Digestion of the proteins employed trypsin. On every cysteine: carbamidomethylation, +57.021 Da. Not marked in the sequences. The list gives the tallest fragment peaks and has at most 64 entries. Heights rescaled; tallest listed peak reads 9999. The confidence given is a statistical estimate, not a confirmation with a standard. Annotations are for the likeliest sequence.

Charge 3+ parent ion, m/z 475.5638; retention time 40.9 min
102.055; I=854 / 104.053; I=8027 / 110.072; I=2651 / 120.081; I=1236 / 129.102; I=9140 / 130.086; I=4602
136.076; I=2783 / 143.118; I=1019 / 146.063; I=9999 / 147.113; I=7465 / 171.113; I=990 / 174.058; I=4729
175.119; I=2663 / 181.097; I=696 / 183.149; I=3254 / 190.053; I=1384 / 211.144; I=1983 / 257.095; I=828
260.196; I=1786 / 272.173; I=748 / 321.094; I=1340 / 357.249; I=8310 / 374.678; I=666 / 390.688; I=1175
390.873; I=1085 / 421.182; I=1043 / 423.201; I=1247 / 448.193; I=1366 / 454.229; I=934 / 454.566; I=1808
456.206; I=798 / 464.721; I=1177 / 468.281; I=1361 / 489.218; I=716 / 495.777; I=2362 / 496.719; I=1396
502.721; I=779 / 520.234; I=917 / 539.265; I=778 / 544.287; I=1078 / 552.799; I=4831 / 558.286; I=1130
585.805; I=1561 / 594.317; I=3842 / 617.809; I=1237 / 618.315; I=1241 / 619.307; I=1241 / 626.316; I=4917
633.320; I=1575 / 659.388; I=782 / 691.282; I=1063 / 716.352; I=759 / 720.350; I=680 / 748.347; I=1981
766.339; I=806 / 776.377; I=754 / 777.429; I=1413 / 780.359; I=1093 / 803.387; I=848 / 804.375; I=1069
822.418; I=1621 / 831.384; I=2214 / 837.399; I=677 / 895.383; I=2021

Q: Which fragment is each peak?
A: y1 +K at 147.11; y2 +L at 260.20; y3 +P at 357.25; y7 at 777.43; y9 2+ +GR at 495.78; y10 2+ +N at 552.80; y11 2+ +M[+15.9949] at 626.32; b1 +[+42.0106]-M at 174.06; b2 +M[+15.9949] at 321.09; y1-H2O at 129.10; y1-NH3 at 130.09; y4-H2O at 468.28; y10-NH3 2+ at 544.29; y11-CH4SO 2+ at 594.32; y11-NH3 2+ at 617.81; b2-CH4SO at 257.10; a1 at 146.06; precursor-CH4SO 3+ at 454.23; int(PL-CO) at 183.15; int(PL) at 211.14; int(PGHE) at 421.18; immonium E at 102.06; immonium M at 104.05; immonium H at 110.07; y11-NH3 2+ M+1 at 618.32

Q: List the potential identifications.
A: [+42.0106]-MM[+15.9949]NGRPGHEPLK
Chance of being right: 0.85
Lower-ranked matches: [+42.0106]-M[+15.9949]MNGRPGHEPLK (confidence 0.15)
These differ only in where the modification sits.

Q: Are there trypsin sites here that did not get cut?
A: No.

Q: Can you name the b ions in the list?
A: b1 and b2.